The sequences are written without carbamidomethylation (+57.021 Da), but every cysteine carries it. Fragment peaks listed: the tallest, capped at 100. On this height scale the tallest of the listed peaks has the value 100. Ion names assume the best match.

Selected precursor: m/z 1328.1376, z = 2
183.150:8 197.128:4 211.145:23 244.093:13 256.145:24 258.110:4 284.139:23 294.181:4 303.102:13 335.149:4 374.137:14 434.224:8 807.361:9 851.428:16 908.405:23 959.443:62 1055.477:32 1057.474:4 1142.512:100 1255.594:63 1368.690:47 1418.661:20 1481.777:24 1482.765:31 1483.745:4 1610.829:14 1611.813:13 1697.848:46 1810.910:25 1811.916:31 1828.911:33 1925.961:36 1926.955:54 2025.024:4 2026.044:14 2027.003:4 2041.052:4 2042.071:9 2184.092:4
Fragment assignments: 244.093 int(DQ), 258.110 b3, 335.149 y2, 434.224 y3, 807.361 y6, 908.405 y7, 1055.477 y8, 1142.512 y9, 1255.594 y10, 1368.690 y11, 1481.777 y12, 1610.829 y13, 1697.848 y14, 1810.910 y15, 1811.916 y15 iso1, 1925.961 y16, 1926.955 y16 iso1, 2025.024 y17
Peptide call: AADQSGTVDLSELLLSFTNCVVCR - 0.99
Modifications: only the fixed ones
Elemental formula: C111H183N31O40S2
Theoretical neutral mass: 2654.2680 Da
Precursor error: -2.8 ppm
Share of listed intensity explained: 62%
Backbone bonds with an ion: 15 of 23
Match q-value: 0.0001

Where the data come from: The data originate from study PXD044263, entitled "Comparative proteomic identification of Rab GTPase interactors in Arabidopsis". The specimen is from Arabidopsis thaliana. The proteins were cleaved with trypsin. The spectra were recorded on Q Exactive.